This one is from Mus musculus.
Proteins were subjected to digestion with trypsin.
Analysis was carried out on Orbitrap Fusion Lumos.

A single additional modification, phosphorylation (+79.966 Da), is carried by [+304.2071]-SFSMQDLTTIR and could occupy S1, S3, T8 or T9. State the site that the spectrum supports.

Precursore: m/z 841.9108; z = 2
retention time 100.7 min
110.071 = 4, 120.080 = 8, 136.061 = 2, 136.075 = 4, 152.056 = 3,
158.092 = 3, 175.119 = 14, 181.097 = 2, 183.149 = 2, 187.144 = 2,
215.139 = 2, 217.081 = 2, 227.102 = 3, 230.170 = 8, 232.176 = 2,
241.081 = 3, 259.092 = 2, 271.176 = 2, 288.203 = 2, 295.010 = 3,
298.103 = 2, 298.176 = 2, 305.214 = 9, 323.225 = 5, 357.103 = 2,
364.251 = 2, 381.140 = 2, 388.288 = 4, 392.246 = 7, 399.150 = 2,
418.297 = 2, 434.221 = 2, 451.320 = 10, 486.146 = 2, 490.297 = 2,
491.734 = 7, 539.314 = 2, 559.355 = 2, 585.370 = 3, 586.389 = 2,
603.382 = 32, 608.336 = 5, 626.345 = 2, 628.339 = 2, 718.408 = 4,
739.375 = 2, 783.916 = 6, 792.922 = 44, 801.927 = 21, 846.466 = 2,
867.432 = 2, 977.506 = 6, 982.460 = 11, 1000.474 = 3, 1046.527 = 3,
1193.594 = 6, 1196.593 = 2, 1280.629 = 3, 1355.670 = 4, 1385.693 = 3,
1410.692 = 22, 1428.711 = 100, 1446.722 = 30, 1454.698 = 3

So it is S3: [+304.2071]-SFS[+79.9663]MQDLTTIR. Modification at S3 explains b1 at 392.246 and b2 at 539.314; modification at S1 does not. Ion evidence (y5 at 603.382, y6 at 718.408 and y8 at 977.506) fits S3, not T8. Looking at y5 at 603.382, y6 at 718.408 and y8 at 977.506, the match is with S3, not with T9.

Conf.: 99%
What each peak is:
120.08 immonium F
158.09 y1-NH3
175.12 y1
271.18 y2-NH3
288.20 y2
305.21 cleaved tag
364.25 a1
392.25 b1
490.30 y4
539.31 b2
585.37 y5-H2O
603.38 y5
608.34 b3-H3PO4
718.41 y6
739.38 b4-H3PO4
792.92 p-H3PO4++
846.47 y7
867.43 b5-H3PO4
977.51 y8
982.46 b6-H3PO4
1046.53 y9-H3PO4
1193.59 y10-H3PO4
1196.59 b8-H3PO4